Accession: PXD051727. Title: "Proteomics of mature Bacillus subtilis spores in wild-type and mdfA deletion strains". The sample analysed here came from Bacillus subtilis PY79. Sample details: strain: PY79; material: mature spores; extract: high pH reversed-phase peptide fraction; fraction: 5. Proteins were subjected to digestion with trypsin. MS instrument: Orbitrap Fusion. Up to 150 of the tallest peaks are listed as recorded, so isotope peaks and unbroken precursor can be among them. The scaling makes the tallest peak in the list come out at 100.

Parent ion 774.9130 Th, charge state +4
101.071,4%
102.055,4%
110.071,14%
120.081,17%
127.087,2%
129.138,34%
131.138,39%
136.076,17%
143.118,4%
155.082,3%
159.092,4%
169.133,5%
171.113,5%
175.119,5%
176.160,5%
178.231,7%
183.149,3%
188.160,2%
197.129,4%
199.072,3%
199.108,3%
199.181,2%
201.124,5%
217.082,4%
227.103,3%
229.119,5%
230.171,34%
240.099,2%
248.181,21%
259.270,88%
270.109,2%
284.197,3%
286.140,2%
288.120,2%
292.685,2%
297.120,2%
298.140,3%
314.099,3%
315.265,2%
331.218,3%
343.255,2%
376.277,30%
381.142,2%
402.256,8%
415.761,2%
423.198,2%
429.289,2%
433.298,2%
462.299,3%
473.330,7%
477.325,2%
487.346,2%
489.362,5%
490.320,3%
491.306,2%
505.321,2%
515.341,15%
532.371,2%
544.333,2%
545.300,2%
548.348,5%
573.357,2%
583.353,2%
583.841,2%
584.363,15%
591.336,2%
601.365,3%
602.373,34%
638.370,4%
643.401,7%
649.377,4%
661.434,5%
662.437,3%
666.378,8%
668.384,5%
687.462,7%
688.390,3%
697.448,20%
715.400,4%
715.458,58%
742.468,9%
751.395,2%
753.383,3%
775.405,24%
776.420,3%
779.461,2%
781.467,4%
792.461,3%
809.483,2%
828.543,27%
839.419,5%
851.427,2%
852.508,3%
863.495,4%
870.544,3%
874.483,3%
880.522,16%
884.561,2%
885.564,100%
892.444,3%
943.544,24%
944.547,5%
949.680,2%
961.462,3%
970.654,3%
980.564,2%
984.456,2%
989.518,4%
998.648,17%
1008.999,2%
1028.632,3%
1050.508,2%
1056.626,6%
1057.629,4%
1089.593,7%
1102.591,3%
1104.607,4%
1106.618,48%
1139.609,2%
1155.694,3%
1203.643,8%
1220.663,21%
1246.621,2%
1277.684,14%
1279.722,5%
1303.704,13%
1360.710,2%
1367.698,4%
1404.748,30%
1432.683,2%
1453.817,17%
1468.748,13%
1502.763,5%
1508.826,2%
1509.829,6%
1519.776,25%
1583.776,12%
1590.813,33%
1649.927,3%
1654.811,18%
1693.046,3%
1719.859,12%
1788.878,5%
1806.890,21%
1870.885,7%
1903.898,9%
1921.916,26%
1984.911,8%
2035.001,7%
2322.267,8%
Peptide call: (+229.16)-TAISLLGLLDSEADTM(+15.99)NPEANYRK(+229.16)
Probability correct: 99%
Other possibilities: nothing close
Theoretical neutral mass: 3095.6215 Da
Mass error: +0.5 ppm
Matched intensity: 62%
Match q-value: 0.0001
From protein: Citrate synthase 2 (citZ, P39120)
Position in protein: 96-119
Neutral mass: 3095.623 Da
Order not shown by the fragments: L9-D10, S11-E12, P18-E19, N21-R23
Fragment annotation:
885.564,b7+
715.458,b5+
1106.618,y7+
131.138,reporter ion
129.138,reporter ion
602.373,b4+
230.171,intact tag
1590.813,y12-CH4SO+
1404.748,y10-CH4SO+
376.277,y1+
828.543,b6+
1921.916,y15-CH4SO+
1519.776,y11-CH4SO+
1220.663,y8+
1806.890,y14-CH4SO+
697.448,b5-H2O+
1654.811,y12+
998.648,b8+
136.076,imm(Y)
880.522,y5+
515.341,b3+
584.363,b4-H2O+
1303.704,y9-CH4SO+
1468.748,y10+
1719.859,y13-CH4SO+
1583.776,y11+
402.256,b2+
1203.643,y8-NH3+
2035.001,y16-CH4SO+
1089.593,y7-NH3+
1870.885,y14+
687.462,a5+
229.119,int(LD)
201.124,int(IS)
171.113,int(LG)
143.118,int(LG-CO)
217.082,int(SE)
863.495,y5-NH3+
1367.698,y9+
102.055,imm(E)
970.654,a8+
199.072,int(SE-H2O)
298.140,int(PEA)
199.108,int(PE-CO)
284.197,int(LLG)
331.218,b1+
227.103,int(PE)
792.461,y4-NH3+
288.120,int(SEA)
809.483,y4+
545.300,y7-NH3++
984.456,y15-H2O++
487.346,a3+
270.109,int(SEA-H2O)